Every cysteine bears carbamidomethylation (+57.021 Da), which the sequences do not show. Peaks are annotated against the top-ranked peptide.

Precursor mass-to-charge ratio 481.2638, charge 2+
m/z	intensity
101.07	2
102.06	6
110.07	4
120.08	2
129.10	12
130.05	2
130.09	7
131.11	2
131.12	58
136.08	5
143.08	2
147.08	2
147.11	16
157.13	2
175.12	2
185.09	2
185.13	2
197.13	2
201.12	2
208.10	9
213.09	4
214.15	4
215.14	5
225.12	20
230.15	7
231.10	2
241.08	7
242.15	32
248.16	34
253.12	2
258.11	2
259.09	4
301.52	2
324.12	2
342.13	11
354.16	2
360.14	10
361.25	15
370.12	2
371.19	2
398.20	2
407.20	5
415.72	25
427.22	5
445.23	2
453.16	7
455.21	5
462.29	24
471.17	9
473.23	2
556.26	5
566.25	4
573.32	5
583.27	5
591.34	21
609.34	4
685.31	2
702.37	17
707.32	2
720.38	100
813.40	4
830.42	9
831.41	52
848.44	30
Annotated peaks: y1 +K 147.11, y2 +T 248.16, y3 +L 361.25, y4 +T 462.29, y5 +E 591.34, y6 +E 720.38, y7 +Q 848.44, b2 +LQ 242.15, b3 +E 371.19, y1-H2O 129.10, y1-NH3 130.09, y2-H2O 230.15, y5-H2O 573.32, y6-H2O 702.37, y7-H2O 830.42, y7-NH3 831.41, y7-H2O^2 415.72, b2-NH3 225.12, b3-NH3 354.16, b5-H2O 583.27, a2 214.15, int. TL-H2O 197.13, int. ET-H2O 213.09, int. TL 215.14, int. ET 231.10, int. EE-H2O 241.08, int. QE 258.11, int. EE 259.09, int. EET-H2O 342.13, int. EET 360.14, int. ETLT 445.23, int. EETL 473.23, immonium Q 101.07, immonium E 102.06
Sequence: LQEETLTK
Posterior probability: 99%
Share of listed intensity explained: 76%
Bond coverage: 7 of 7
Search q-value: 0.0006
Residues whose order the peaks leave open: none

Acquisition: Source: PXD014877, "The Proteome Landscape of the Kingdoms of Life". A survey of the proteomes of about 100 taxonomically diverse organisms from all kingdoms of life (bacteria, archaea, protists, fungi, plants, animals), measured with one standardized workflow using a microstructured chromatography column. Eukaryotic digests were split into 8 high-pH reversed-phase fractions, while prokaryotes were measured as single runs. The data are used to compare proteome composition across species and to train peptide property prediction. Sample details: organism: Gallus gallus; fraction: high-pH fraction 7. Digestion protease: trypsin. The mass spectrometer used was Q Exactive, with HCD as the fragmentation method.